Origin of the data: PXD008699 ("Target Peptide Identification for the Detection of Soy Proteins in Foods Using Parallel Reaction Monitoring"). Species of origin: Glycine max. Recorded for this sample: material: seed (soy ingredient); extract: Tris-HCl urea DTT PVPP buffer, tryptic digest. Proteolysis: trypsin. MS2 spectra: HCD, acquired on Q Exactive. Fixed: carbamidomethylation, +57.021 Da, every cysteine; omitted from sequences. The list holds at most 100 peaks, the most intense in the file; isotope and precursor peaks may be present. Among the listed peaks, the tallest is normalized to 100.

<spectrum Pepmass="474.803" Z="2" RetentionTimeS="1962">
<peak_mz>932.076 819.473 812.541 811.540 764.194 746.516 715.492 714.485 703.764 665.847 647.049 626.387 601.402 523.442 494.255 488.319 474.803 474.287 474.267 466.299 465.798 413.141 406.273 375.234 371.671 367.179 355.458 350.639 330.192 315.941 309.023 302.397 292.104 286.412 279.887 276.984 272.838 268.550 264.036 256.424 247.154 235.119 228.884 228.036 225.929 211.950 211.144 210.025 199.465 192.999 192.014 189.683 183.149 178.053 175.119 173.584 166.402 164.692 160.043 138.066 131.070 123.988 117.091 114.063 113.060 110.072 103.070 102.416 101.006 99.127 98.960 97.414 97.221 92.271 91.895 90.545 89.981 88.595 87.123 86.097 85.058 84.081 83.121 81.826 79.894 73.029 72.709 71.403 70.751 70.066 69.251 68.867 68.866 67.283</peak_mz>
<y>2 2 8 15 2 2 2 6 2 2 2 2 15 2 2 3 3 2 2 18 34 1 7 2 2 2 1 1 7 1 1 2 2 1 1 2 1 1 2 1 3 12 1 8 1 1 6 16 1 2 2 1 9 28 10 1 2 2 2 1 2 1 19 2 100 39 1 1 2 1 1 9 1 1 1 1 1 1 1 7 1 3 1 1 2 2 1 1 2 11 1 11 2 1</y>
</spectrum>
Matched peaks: 175.119 -> y(1) +R; 375.234 -> y(3) +SI; 488.319 -> y(4) +I; 601.402 -> y(5) +I; 714.485 -> y(6) +L; 811.540 -> y(7) +P; 406.273 -> y(7)++; 235.119 -> b(2) +HP; 330.192 -> b(3)-H2O; 465.798 -> parent-H2O++; 474.803 -> parent++; 70.066 -> imm(P); 86.097 -> imm(L/I); 110.072 -> imm(H); 466.299 -> parent-H2O++ iso1; 715.492 -> y(6) iso1; 812.541 -> y(7) iso1
Match: HPLIISIR
Estimated confidence: near certain, 99%
Modifications: none; Formula: C44H77N13O10; Matched intensity: 39%; Backbone bonds with an ion: 6 of 7